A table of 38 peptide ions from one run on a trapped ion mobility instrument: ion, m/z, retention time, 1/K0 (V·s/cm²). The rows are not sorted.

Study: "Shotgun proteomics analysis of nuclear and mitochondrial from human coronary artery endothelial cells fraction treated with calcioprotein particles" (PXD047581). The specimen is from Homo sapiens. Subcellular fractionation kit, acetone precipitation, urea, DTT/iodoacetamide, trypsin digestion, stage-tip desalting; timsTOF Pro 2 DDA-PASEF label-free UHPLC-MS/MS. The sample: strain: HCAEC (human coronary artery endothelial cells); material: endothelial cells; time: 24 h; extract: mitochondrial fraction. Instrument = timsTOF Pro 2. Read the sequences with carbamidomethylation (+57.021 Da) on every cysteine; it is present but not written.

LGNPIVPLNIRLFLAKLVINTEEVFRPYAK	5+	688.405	53.7	0.956
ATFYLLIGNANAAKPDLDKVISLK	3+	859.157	45.4	1.078
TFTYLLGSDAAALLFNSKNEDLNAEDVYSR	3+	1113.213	50.4	1.194
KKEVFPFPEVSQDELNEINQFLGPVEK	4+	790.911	50.0	0.922
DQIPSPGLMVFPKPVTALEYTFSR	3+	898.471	50.9	1.007
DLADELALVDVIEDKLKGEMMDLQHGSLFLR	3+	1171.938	54.0	1.241
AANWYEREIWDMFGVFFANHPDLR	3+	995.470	52.9	1.157
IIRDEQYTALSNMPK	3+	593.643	23.1	0.877
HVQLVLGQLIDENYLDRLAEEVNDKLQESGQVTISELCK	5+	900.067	52.0	1.103
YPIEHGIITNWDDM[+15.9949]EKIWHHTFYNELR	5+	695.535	39.8	0.945
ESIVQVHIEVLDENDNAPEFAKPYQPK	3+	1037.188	39.4	1.063
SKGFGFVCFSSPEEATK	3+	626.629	31.6	0.837
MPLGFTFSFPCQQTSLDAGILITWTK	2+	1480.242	53.2	1.452
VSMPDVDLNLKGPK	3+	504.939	31.1	0.784
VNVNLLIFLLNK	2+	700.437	51.9	0.971
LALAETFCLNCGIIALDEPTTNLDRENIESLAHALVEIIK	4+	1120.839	53.6	1.264
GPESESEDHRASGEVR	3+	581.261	7.5	0.811
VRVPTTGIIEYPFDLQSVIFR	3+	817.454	51.0	0.977
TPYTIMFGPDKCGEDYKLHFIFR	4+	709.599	41.9	0.922
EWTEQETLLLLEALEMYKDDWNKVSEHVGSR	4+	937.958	52.0	1.069
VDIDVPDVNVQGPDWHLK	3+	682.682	40.6	0.828
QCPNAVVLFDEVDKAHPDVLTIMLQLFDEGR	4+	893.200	53.8	1.013
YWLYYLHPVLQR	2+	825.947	41.2	1.117
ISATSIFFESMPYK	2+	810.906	45.0	1.044
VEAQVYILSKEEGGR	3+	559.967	22.5	0.851
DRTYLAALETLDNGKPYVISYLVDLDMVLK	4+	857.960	53.3	1.107
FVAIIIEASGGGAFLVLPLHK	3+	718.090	51.3	1.027
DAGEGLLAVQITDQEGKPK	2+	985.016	31.2	1.270
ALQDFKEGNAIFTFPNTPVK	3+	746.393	40.8	0.903
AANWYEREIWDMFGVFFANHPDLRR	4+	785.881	51.9	0.955
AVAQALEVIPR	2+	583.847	30.5	0.927
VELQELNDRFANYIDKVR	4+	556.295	38.1	0.829
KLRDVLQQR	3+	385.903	9.6	0.713
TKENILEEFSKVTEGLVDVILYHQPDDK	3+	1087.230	53.5	1.263
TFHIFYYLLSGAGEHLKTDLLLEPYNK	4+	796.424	50.4	1.054
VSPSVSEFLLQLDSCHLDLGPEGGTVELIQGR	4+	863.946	51.3	1.047
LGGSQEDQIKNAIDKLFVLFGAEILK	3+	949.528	54.2	1.069
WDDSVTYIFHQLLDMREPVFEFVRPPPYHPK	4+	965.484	51.9	1.112